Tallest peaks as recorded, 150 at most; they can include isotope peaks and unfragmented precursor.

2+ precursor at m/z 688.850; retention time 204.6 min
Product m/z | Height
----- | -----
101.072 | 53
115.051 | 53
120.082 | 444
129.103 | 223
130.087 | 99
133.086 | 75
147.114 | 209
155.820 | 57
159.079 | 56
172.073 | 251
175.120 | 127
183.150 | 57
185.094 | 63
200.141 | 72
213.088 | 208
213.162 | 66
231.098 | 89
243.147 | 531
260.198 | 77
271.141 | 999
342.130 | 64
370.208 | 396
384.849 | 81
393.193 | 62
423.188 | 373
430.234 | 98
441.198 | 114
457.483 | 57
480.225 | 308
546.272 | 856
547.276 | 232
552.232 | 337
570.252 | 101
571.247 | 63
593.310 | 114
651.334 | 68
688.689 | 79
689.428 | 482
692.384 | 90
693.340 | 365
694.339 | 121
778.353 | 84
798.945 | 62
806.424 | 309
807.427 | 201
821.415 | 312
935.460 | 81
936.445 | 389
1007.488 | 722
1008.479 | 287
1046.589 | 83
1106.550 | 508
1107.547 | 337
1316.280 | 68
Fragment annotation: 271.141 (b3); 1007.488 (y9); 243.147 (a3); 1106.550 (y10); 370.208 (b4); 936.445 (y8); 1107.547 (y10 M+1); 821.415 (y7); 480.225 (y4); 172.073 (b2); 175.120 (y1); 593.310 (y5); 692.384 (y6); 213.162 (VI internal); 393.193 (y3); 115.051 (b1)
Peptide: [Carbamyl]-AGVVADEVISSMR (near certain, 99%)
Modified residues: carbamylation on the N-terminus
Elemental formula: C56H97N17O21S
Bonds covered: 11 of 12
Species: Homo sapiens
Observed mass: 1375.685 Da

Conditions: The material is from Homo sapiens. The digesting enzyme was trypsin. Fragmentation by HCD.